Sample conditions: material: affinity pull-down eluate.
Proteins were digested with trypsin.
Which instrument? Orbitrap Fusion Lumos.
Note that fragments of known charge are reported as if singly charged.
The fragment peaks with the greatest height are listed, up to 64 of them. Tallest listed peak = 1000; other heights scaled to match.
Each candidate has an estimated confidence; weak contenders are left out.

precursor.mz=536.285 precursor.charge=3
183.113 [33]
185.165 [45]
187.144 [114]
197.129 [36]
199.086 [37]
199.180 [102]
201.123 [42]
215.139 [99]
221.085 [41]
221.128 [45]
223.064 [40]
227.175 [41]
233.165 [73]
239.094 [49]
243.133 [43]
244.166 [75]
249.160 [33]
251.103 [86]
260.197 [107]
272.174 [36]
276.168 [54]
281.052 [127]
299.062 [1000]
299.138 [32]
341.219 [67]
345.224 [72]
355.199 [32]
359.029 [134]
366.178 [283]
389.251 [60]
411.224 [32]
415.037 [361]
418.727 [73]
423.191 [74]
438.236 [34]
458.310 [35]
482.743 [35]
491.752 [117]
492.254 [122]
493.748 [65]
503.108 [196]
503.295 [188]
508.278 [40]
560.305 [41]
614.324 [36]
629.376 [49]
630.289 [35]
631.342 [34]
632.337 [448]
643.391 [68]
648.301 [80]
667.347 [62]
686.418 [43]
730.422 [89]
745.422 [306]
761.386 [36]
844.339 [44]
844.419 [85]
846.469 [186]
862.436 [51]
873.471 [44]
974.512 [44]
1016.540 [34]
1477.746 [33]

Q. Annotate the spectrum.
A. 276.168 -> y2, 389.251 -> y3, 503.295 -> y4, 632.337 -> y5, 745.422 -> y6, 846.469 -> y7, 648.301 -> b6, 761.386 -> b7, 862.436 -> b8, 614.324 -> y5-18, 630.289 -> b6-18, 844.419 -> b8-18, 251.103 -> a2, 355.199 -> int(PGSI)

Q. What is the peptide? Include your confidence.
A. DYKPGSITLENITR
Reliability: 0.99

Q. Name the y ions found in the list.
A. y2, y3, y4, y5, y6 and y7.

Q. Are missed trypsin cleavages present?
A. No missed cleavages.

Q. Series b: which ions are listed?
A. b6, b7 and b8.

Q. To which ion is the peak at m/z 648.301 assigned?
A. The peak at m/z 648.301 is assigned to b6, which represents the first 6 residues (DYKPGS), charge 1+.